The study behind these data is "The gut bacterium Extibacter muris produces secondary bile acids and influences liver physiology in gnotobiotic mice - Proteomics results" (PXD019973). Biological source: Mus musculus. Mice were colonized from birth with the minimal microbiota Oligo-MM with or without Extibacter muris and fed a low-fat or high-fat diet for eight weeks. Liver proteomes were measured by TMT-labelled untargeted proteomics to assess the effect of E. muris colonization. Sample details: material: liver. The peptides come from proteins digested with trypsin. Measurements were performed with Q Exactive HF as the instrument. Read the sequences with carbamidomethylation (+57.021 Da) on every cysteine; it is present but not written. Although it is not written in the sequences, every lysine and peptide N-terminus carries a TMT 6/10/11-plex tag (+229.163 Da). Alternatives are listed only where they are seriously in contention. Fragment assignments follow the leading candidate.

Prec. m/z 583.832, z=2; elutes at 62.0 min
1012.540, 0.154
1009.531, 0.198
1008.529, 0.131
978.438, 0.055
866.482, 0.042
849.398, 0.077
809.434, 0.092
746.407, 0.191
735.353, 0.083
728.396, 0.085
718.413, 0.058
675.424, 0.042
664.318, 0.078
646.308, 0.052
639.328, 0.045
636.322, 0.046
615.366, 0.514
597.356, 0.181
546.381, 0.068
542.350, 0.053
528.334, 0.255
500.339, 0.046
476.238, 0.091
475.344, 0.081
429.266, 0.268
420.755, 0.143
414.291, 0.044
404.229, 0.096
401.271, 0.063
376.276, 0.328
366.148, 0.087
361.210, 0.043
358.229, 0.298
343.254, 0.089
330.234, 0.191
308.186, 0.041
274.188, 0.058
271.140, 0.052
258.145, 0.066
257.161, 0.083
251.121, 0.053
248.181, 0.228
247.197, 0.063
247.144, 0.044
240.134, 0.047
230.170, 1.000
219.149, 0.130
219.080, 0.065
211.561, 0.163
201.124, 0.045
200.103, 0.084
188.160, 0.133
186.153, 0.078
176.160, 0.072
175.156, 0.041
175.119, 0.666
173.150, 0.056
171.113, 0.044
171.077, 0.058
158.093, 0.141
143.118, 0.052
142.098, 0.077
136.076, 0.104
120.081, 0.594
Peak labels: 175.119: y1, 274.188: y2, 639.328: y5, 809.434: y7, 358.229: b1, 429.266: b2, 528.334: b3, 615.366: b4, 746.407: b5, 158.093: y1-NH3, 257.161: y2-NH3, 404.229: y3-NH3, 597.356: b4-H2O, 728.396: b5-H2O, 330.234: a1, 401.271: a2, 500.339: a3, 718.413: a5, 143.118: int. AV-CO, 171.113: int. AV, 219.080: int. SM, 219.149: int. FV-CO, 240.134: int. AVS-H2O, 247.144: int. FV, 258.145: int. AVS, 366.148: int. SMF, 120.081: Imm-F, 230.170: whole tag
Peptide matches: {"QAVSMFVR": "99%"}
Formula: C49[13C]4H88N13[15N]O13S
Share of listed intensity explained: 63%
Bond coverage: 7 of 7
Protein match: Alpha-aminoadipic semialdehyde dehydrogenase (Aldh7a1, Q9DBF1)
Precursor neutral mass: 1165.649 Da
Looks chimeric with: MDSTANEVEAVK, charge 3, m/z 584.65; its peaks: 376.276: y1, 475.344: y2, 476.238: b2, 546.381: y3, 664.318: b4, 675.424: y4, 735.353: b5, 849.398: b6, 978.438: b7